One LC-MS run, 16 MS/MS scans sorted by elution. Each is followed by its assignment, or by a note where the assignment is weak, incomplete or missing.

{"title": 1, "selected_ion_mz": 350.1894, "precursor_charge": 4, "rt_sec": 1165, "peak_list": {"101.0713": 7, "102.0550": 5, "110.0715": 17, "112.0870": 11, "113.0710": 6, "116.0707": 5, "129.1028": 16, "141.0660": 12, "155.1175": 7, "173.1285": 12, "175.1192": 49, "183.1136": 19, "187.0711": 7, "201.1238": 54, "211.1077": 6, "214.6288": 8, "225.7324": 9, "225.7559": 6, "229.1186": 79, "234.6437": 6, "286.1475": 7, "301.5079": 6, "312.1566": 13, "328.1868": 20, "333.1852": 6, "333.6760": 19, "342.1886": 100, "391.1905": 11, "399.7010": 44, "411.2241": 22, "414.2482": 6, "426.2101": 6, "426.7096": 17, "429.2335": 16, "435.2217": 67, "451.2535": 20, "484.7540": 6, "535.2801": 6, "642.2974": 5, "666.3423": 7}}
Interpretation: VEVTVADSQHRR selected as M+1
Conf.: confident, 99%
Explained peaks:
* 101.07 = imm(Q)
* 102.06 = imm(E)
* 110.07 = imm(H)
* 112.09 = imm(R-NH3)
* 175.12 = y1
* 187.07 = AD internal
* 201.12 = a2
* 211.11 = b2-H2O
* 229.12 = b2
* 234.64 = y3^2
* 328.19 = b3
* 333.19 = y5-H2O^2
* 333.68 = y5-NH3^2
* 342.19 = y5^2
* 391.19 = y6-NH3^2
* 399.70 = y6^2
* 411.22 = b4-H2O
* 426.21 = y7-H2O^2
* 426.71 = y7-NH3^2
* 429.23 = b4
* 435.22 = y7^2
* 451.25 = y3-NH3
* 484.75 = y8^2
* 535.28 = y9^2
* 666.34 = y5-NH3

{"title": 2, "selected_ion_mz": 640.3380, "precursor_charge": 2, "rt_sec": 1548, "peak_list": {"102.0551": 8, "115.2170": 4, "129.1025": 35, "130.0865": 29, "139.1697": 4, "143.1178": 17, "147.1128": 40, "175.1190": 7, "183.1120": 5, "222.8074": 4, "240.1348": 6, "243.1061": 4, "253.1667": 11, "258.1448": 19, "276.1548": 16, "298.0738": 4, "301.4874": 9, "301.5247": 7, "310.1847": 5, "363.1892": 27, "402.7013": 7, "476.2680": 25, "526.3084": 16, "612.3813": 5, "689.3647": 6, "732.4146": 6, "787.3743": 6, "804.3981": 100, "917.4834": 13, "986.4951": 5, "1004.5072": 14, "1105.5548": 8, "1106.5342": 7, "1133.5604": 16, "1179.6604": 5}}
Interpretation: [Carbamidomethyl]-LRAQYDISEK
Conf.: leaning, 70%
Explained peaks:
* 102.06 = imm(E)
* 129.10 = y1-H2O
* 130.09 = y1-NH3
* 143.12 = a1
* 147.11 = y1
* 258.14 = y2-H2O
* 276.15 = y2
* 310.18 = b2-NH3
* 363.19 = y3
* 402.70 = b6^2
* 476.27 = y4
* 526.31 = b4
* 689.36 = b5
* 787.37 = b6-NH3
* 804.40 = b6
* 917.48 = b7
* 986.50 = b8-H2O
* 1004.51 = b8
* 1105.55 = a9
* 1133.56 = b9

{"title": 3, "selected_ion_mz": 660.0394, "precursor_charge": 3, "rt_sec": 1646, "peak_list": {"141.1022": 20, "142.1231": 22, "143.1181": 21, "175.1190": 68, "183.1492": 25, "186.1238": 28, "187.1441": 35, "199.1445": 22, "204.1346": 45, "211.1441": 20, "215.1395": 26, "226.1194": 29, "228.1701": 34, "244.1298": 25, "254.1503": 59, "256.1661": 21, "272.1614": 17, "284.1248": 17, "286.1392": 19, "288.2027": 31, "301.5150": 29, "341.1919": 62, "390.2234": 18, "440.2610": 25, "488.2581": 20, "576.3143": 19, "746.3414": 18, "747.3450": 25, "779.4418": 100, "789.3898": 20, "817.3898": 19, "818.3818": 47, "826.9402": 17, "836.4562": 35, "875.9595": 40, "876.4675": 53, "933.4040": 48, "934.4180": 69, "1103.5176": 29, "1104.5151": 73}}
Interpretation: VKVDKSELDK[Carbamidomethyl]PLEVHGK
Conf.: doubtful, 15%
Other possibilities: VKVDK[Carbamidomethyl]SELDKPLEVHGK [doubtful, 15%]
Localization is not certain.
Explained peaks, taking the likeliest candidate:
* 186.12 = y2-H2O
* 204.13 = y2
* 211.14 = b2-NH3
* 228.17 = b2
* 341.19 = y3
* 390.22 = y7^2
* 440.26 = y4
* 576.31 = PLEVH internal
* 779.44 = y7
* 875.96 = y15^2
* 876.47 = y15^2+i

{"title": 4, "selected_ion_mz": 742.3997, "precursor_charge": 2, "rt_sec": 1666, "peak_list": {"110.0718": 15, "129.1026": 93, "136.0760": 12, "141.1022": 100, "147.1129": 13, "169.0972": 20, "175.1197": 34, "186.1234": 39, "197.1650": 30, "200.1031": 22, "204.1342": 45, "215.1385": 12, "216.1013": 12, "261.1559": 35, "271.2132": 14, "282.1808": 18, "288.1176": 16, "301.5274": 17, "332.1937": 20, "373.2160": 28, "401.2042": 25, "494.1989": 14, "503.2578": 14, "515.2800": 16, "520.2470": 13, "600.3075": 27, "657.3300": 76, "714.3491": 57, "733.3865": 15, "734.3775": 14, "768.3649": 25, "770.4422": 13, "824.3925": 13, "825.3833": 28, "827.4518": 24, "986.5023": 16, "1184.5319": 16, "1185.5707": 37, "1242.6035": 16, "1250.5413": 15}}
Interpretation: KLTDALQGPGGNAGK[Carbamidomethyl]
Conf.: tentative, 55%
Other possibilities: K[Carbamidomethyl]LTDALQGPGGNAGK [doubtful, 15%]
Localization is not certain.
Explained peaks, taking the likeliest candidate:
* 186.12 = y1-H2O
* 204.13 = y1
* 261.16 = y2
* 288.12 = TDA internal
* 332.19 = y3
* 401.20 = LTDA internal
* 503.26 = y5
* 657.33 = y7
* 714.35 = y8
* 733.39 = parent-H2O^2
* 770.44 = b7
* 825.38 = y9-NH3
* 827.45 = b8
* 1242.60 = y13

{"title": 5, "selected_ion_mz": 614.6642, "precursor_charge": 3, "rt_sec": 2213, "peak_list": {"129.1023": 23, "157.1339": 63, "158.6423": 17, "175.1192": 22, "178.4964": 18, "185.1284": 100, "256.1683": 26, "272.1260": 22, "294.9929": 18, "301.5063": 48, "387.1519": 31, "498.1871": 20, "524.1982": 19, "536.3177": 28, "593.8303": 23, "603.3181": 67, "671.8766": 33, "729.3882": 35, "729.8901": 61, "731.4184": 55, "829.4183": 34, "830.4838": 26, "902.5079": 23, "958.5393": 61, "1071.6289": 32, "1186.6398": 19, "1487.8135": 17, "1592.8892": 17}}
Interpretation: LAAEN[Deamidated]GVDLGAVKGTGVGGR
Conf.: fairly confident, 90%
Error: +3.5 ppm
Explained peaks:
* 157.13 = a2
* 175.12 = y1
* 185.13 = b2
* 256.17 = b3
* 272.13 = AAE internal
* 387.15 = AAEN[Deamidated] internal
* 536.32 = y12^2
* 593.83 = y13^2
* 603.32 = y7
* 671.88 = y15^2
* 729.39 = y16^2
* 729.89 = y16^2+i
* 731.42 = y8
* 829.42 = y18^2
* 830.48 = y9
* 958.54 = y11
* 1071.63 = y12
* 1186.64 = y13

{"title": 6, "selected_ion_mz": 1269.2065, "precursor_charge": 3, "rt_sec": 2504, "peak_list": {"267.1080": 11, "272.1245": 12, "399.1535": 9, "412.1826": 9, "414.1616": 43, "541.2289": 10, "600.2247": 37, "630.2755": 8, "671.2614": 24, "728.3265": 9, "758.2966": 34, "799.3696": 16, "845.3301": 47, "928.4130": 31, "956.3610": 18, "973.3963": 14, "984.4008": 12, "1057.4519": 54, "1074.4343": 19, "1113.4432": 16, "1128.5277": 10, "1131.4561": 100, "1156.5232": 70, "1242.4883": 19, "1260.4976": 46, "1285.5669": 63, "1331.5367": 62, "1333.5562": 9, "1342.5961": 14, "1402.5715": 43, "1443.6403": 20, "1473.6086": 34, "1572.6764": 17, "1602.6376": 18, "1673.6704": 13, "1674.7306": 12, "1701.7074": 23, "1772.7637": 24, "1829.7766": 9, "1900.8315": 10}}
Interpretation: NAEAGREAEEVEGTEEAGAETAEAAAEGTQSSAGEHEE selected as M+2
Conf.: confident, 99%
Explained peaks:
* 267.11 = EH internal
* 272.12 = AEA internal
* 414.16 = y3
* 600.22 = y5
* 671.26 = y6
* 728.33 = b7
* 758.30 = y7
* 799.37 = b8
* 845.33 = y8
* 928.41 = b9
* 956.36 = y9-NH3
* 973.40 = y9
* 1057.45 = b10
* 1074.43 = y10
* 1113.44 = y11-H2O
* 1128.53 = a11
* 1131.46 = y11
* 1156.52 = b11
* 1242.49 = y12-H2O
* 1260.50 = y12
* 1285.57 = b12
* 1331.54 = y13
* 1342.60 = b13
* 1402.57 = y14
* 1443.64 = b14
* 1473.61 = y15
* 1572.68 = b15
* 1602.64 = y16
* 1701.71 = b16
* 1772.76 = b17
* 1829.78 = b18
* 1900.83 = b19

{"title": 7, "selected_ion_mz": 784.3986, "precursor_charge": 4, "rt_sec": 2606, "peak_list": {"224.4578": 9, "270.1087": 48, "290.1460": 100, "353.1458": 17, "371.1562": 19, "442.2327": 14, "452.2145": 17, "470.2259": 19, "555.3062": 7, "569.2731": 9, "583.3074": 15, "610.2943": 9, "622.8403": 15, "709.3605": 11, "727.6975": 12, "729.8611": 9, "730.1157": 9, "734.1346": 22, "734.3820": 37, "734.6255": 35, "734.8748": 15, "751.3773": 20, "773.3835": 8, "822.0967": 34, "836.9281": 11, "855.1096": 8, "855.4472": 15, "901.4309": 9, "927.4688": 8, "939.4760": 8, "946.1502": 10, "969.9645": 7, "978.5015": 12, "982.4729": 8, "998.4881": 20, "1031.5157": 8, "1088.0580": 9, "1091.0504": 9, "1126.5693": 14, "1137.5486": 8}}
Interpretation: AEPGDTVLVAGKGHEQGQDIAGVVRPFDDR selected as M+1
Conf.: fairly confident, 90%
Explained peaks:
* 270.11 = PGD internal
* 290.15 = y2
* 371.16 = PGDT internal
* 470.23 = PGDTV internal
* 583.31 = PGDTVL internal
* 622.84 = y11^2
* 727.70 = y20^3
* 751.38 = y21^3
* 822.10 = y23^3
* 836.93 = y15^2
* 855.11 = y24^3
* 855.45 = y24^3+i
* 946.15 = y27^3
* 969.96 = y17^2
* 978.50 = y28^3
* 998.49 = y18^2
* 1091.05 = y20^2
* 1126.57 = y21^2

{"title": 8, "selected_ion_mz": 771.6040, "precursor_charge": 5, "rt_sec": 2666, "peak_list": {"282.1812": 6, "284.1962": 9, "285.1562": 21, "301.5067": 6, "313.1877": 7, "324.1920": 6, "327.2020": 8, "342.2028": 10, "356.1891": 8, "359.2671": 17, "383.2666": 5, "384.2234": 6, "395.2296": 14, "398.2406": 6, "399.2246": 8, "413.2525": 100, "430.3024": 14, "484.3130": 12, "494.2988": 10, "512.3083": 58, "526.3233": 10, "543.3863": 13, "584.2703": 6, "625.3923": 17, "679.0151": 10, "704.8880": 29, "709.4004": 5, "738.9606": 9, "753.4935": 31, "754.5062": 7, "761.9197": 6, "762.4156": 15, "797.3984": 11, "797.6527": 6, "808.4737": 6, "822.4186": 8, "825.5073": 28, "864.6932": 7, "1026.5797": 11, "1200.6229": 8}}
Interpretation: IAAAAAVVPLRDGAVATGDATGAGHDDPSAVNDPGQVLRR selected as M+2
Conf.: tentative, 60%
Explained peaks:
* 285.16 = AVN internal
* 313.19 = AAAV internal
* 327.20 = b4
* 398.24 = b5
* 413.25 = y7^2
* 584.27 = PSAVND internal
* 704.89 = y13^2
* 808.47 = y7-NH3
* 825.51 = y7

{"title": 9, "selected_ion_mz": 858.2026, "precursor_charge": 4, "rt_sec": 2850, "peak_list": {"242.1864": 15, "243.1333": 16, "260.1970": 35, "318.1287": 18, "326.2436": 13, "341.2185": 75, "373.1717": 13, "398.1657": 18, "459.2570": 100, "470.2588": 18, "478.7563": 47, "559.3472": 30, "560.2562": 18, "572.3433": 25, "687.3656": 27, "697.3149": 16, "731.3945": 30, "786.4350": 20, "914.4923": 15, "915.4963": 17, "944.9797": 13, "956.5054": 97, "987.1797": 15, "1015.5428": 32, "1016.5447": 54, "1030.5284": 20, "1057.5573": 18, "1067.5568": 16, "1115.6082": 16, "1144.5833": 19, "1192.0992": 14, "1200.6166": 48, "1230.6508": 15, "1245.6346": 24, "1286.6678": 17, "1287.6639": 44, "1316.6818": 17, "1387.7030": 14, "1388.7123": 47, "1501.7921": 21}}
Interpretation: NLLETTDLKPSEVVHLNAHATSTPQGDVAEIK selected as M+2
Conf.: fairly confident, 90%
Explained peaks:
* 242.19 = y2-H2O
* 243.13 = LE internal
* 260.20 = y2
* 318.13 = TTD internal
* 341.22 = b3
* 398.17 = PQGD internal
* 470.26 = b4
* 478.76 = y9^2
* 559.35 = y5
* 731.39 = y7
* 944.98 = y18^2
* 956.51 = y9
* 1057.56 = y10
* 1067.56 = y30^3
* 1144.58 = y11
* 1192.10 = y23-NH3^2
* 1200.62 = y23^2
* 1245.63 = y12
* 1316.68 = y13

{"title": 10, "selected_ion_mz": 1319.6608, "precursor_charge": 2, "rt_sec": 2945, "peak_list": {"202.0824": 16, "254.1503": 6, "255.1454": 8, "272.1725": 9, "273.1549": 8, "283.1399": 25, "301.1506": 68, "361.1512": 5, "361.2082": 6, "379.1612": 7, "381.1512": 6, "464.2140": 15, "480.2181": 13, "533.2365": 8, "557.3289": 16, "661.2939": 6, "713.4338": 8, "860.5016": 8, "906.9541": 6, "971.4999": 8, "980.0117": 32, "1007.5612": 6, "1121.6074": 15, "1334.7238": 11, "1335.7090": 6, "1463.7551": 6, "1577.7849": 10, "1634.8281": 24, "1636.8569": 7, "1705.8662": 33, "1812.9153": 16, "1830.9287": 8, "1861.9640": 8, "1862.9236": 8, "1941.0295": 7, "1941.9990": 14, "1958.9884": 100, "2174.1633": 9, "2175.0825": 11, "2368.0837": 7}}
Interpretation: NSVYSQPGVAGNENVNFFRPVVDK selected as M+1
Conf.: confident, 99%
Explained peaks:
* 202.08 = b2
* 254.15 = PGV internal
* 273.15 = a3
* 283.14 = b3-H2O
* 301.15 = b3
* 361.15 = YSQ-H2O internal
* 361.21 = y3
* 379.16 = YSQ internal
* 464.21 = b4
* 533.24 = b5-H2O
* 557.33 = y5
* 661.29 = b6-H2O
* 713.43 = y6
* 860.50 = y7
* 971.50 = y18-NH3^2
* 980.01 = y18^2
* 1007.56 = y8
* 1121.61 = y9
* 1334.72 = y11
* 1463.76 = y12
* 1577.78 = y13
* 1634.83 = y14
* 1705.87 = y15
* 1861.96 = y17
* 1942.00 = y18-NH3
* 1958.99 = y18

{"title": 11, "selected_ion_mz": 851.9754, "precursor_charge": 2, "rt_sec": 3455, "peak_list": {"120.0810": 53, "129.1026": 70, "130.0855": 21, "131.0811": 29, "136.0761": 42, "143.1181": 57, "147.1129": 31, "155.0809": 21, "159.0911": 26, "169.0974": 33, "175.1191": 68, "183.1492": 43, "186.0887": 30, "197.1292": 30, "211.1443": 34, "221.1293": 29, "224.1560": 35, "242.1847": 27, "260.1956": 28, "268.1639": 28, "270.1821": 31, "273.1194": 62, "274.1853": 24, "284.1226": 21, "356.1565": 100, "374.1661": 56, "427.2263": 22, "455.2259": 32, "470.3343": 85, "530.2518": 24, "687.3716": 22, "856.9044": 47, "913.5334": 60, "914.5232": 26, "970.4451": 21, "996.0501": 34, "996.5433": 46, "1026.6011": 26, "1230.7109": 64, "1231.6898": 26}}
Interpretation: [Carbamidomethyl]-TNTVGFIGGVETPLIK
Conf.: leaning, 70%
Explained peaks:
* 120.08 = imm(F)
* 129.10 = y1-H2O
* 130.09 = y1-NH3
* 131.08 = a1
* 147.11 = y1
* 183.15 = PL-CO internal
* 211.14 = PL internal
* 242.18 = y2-H2O
* 260.20 = y2
* 273.12 = b2
* 356.16 = b3-H2O
* 374.17 = b3
* 455.23 = b4-H2O
* 470.33 = y4
* 530.25 = b5
* 913.53 = y9
* 1026.60 = y10
* 1230.71 = y12

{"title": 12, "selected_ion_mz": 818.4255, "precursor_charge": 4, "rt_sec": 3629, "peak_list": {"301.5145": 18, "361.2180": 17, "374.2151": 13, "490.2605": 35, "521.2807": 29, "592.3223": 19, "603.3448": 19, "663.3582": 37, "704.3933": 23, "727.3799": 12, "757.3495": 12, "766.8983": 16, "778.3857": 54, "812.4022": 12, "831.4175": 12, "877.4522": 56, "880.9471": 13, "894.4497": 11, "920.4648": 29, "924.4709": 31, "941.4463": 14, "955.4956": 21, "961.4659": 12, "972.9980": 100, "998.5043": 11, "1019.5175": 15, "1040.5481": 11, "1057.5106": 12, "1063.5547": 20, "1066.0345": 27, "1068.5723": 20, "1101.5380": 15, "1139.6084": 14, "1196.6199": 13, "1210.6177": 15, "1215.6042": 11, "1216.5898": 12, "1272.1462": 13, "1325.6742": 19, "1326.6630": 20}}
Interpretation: VVEYVHLDLAGEPSVEEREVVSETIESVR selected as M+1
Conf.: confident, 99%
Explained peaks:
* 361.22 = y3
* 490.26 = y4
* 603.34 = y5
* 704.39 = y6
* 727.38 = b6
* 766.90 = y13^2
* 831.42 = y14^2
* 880.95 = y15^2
* 920.46 = y8
* 924.47 = y16^2
* 955.50 = b8
* 973.00 = y17^2
* 1057.51 = y19-NH3^2
* 1066.03 = y19^2
* 1068.57 = b9
* 1101.54 = y20^2
* 1139.61 = b10
* 1196.62 = b11
* 1215.60 = y22^2
* 1272.15 = y23^2
* 1325.67 = b12

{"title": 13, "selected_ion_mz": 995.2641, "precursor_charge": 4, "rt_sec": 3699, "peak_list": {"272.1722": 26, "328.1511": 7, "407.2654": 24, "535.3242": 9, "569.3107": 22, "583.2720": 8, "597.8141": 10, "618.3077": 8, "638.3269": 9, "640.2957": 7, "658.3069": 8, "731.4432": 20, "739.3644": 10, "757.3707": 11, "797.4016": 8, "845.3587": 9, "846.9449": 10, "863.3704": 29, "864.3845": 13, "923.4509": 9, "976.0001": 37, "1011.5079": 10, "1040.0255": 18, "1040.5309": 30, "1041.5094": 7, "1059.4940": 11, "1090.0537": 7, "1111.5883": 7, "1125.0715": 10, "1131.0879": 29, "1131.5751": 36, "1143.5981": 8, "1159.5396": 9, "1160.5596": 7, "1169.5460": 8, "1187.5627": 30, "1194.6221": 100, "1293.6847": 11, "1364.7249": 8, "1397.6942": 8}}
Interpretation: AGTHSIATTTAM[Oxidation]LEAELPQLEDQQQALHQQLEQVTK selected as M+3
Conf.: doubtful, 25%
Other possibilities: AGTHSIATTTAM[Oxidation]LEAELPQLEDQQQALHQ[Deamidated]QLEQVTK selected as M+2 [doubtful, 10%]; AGTHSIATTTAM[Oxidation]LEAELPQLEDQQQALHQQ[Deamidated]LEQVTK selected as M+2 [doubtful, 10%]; AGTHSIATTTAM[Oxidation]LEAELPQLEDQQQALHQQLEQ[Deamidated]VTK selected as M+2 [doubtful, 5%]
The extra dalton could be deamidation or an isotope peak.
Explained peaks, taking the likeliest candidate:
* 638.33 = b7
* 739.36 = b8
* 923.45 = b10-H2O
* 1131.09 = y19^2
* 1159.54 = b12

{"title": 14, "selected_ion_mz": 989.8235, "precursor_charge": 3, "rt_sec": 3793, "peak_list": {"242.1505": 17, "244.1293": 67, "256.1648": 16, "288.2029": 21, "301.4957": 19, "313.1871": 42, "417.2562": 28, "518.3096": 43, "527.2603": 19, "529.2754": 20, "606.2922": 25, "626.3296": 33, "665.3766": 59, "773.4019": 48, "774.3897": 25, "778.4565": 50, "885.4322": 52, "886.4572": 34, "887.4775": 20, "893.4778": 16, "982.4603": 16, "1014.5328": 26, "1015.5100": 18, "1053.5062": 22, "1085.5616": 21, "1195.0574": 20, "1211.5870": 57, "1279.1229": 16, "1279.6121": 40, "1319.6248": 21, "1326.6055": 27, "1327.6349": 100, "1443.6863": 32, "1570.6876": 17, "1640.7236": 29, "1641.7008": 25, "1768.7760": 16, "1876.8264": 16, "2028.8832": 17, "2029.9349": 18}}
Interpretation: LAQPPAGFGVFLQANEDGTC[Carbamidomethyl]DIFTGGRK selected as M+1
Conf.: confident, 99%
Protein match: AAA ATPase forming ring-shaped complexes (arc, A0ABY6I318)
Species: Streptomyces peucetius
Explained peaks:
* 242.15 = LQ internal
* 313.19 = b3
* 417.26 = y4
* 518.31 = y5
* 527.26 = y9^2
* 529.28 = PAGFGV internal
* 606.29 = y11^2
* 665.38 = y6
* 778.46 = y7
* 893.48 = y8
* 1053.51 = y9
* 1085.56 = b11
* 1195.06 = y22^2
* 1211.59 = y11
* 1279.12 = y24^2
* 1326.61 = y12
* 1327.63 = y25^2
* 1640.72 = y15
* 1768.78 = y16

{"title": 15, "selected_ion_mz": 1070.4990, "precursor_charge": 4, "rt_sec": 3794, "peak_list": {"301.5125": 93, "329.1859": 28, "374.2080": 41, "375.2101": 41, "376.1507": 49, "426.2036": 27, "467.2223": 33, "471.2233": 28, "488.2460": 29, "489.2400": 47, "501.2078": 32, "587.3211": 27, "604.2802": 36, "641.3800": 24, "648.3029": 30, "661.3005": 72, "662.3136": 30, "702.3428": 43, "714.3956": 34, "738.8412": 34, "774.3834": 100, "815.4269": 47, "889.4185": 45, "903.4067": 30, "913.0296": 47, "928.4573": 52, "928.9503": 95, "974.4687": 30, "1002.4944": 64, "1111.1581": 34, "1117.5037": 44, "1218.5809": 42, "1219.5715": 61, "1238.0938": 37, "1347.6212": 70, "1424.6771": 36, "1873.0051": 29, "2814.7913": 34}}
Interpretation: LDPYLNVDPGTMNPFQHGEVFVTNDGAETDLDIGHYER selected as M+3
Conf.: leaning, 80%
Other possibilities: LDPYLNVDPGTMN[Deamidated]PFQHGEVFVTNDGAETDLDIGHYER selected as M+2 [doubtful, 5%]
The extra dalton could be deamidation or an isotope peak.
Protein match: CTP synthase (pyrG, A0ABY6I309)
Species: Streptomyces peucetius
Explained peaks, taking the likeliest candidate:
* 374.21 = PYL internal
* 376.15 = DPY internal
* 467.22 = y3
* 471.22 = b4-H2O
* 488.25 = PYLN internal
* 489.24 = b4
* 501.21 = PGTMN internal
* 587.32 = PYLNV internal
* 604.28 = y4
* 661.30 = y5
* 702.34 = PYLNVD internal
* 774.38 = y6
* 815.43 = b7
* 889.42 = y7
* 903.41 = y16^2
* 1002.49 = y8
* 1218.58 = y10
* 1347.62 = y11

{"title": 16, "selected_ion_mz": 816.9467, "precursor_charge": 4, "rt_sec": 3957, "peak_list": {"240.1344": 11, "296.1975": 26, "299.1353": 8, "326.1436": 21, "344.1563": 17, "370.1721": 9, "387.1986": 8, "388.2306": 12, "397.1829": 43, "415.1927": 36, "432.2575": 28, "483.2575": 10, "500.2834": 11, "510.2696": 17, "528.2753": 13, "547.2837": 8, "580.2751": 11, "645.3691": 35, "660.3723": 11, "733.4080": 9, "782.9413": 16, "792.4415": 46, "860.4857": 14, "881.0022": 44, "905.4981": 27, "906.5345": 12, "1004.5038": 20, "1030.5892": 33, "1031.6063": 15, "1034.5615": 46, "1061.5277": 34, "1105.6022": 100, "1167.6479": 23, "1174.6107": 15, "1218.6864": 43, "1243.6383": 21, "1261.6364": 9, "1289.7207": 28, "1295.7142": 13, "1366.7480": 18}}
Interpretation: LVDDHPEVVGISLEPVVVAQHGLTVLDASVR selected as M+1
Conf.: confident, 99%
Explained peaks:
* 296.20 = PVV internal
* 432.26 = y4
* 547.28 = y5
* 580.28 = b5
* 660.37 = y6
* 733.41 = y14^2
* 782.94 = y15^2
* 860.49 = y8
* 881.00 = y17^2
* 1004.50 = b9
* 1030.59 = y10
* 1061.53 = b10
* 1167.65 = y11
* 1174.61 = b11
* 1243.64 = b12-H2O
* 1261.64 = b12
* 1295.71 = y12
* 1366.75 = y13

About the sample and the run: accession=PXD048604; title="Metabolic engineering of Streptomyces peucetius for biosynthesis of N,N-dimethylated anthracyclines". In terms of species, the sample is from Streptomyces peucetius subsp. caesius. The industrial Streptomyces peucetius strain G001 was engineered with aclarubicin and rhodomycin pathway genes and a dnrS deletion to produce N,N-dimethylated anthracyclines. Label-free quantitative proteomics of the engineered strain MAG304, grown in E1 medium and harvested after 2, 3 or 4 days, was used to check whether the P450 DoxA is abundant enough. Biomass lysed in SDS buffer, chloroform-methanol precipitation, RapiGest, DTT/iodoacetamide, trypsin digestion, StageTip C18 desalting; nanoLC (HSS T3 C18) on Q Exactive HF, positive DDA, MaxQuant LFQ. Protease used: trypsin. Fragmentation was carried out by HCD, with Q Exactive HF as the instrument.